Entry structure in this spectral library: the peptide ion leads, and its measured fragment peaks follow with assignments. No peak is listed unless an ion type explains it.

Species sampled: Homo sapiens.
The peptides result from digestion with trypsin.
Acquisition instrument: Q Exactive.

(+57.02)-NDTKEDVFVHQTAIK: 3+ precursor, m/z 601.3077
(101.071,19) Imm-Q
(102.055,6) Imm-E
(110.071,40) Imm-H
(120.081,50) Imm-F
(129.102,100) y1-H2O
(130.086,38) y1-NH3
(147.112,40) y1
(172.072,7) b1
(260.197,7) y2
(270.072,5) b2-NH3
(287.098,14) b2
(313.223,10) y3-H2O
(344.142,5) int EDV
(349.201,24) y6(2+)
(365.190,5) int VHQ
(398.738,6) y7(2+)
(432.282,7) y4
(474.217,6) int DTKE
(521.801,6) y9(2+)
(560.336,11) y5
(621.785,7) b10(2+)
(643.852,5) y11(2+)
(697.394,23) y6
(727.341,10) b12-H2O(2+)
(796.457,9) y7
(859.371,7) b7
Confidence: 85%

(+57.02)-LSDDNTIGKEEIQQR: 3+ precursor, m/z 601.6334
(101.071,2) Imm-Q
(102.055,2) Imm-E
(143.118,100) a1
(158.092,2) y1-NH3
(175.119,10) y1
(198.087,2) int NT-H2O
(216.098,3) int NT
(258.145,4) b2
(303.178,3) y2
(331.124,2) int DNT
(431.234,5) y3
(446.152,3) int DDNT
(465.752,1) y7(2+)
(494.263,4) y8(2+)
(544.316,6) y4
(550.805,2) y9(2+)
(649.835,2) y11-NH3(2+)
(673.362,7) y5
(703.287,1) b6
(715.864,4) y12(2+)
(773.379,6) y13(2+)
(784.393,1) y6-H2O
(802.404,14) y6
(807.886,2) y14-H2O(2+)
(816.893,11) y14(2+)
(930.499,4) y7
(987.520,29) y8
(1100.602,7) y9
(1201.644,2) y10
Confidence: 85%